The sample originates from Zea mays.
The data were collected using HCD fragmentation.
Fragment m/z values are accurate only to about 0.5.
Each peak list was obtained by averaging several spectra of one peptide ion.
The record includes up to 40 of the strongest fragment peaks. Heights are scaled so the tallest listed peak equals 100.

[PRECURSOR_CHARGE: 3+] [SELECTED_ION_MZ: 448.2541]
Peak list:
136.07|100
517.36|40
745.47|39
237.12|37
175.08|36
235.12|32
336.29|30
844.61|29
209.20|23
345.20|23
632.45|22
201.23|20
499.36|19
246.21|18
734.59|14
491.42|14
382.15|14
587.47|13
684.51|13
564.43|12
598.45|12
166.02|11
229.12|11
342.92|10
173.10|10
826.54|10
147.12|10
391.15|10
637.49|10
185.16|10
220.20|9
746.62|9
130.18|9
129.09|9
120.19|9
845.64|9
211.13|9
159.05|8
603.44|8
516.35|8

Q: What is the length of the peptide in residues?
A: Length: 12 residues.

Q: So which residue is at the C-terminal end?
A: That is arginine (R).

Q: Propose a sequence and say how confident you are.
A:
#1 YVVHVLDATVAR | 0.99

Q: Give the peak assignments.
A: 136.07 [imm Y]; 517.36 [y5]; 745.47 [y7]; 175.08 [y1]; 235.12 [a2]; 844.61 [y8]; 345.20 [y3]; 632.45 [y6]; 499.36 [b4]; 246.21 [y2]; 491.42 [y9²⁺]; 598.45 [b5]; 229.12 [y2-NH3]; 826.54 [b7]; 746.62 [y7 iso1]; 845.64 [y8 iso1]

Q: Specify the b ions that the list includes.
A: b4, b5 and b7.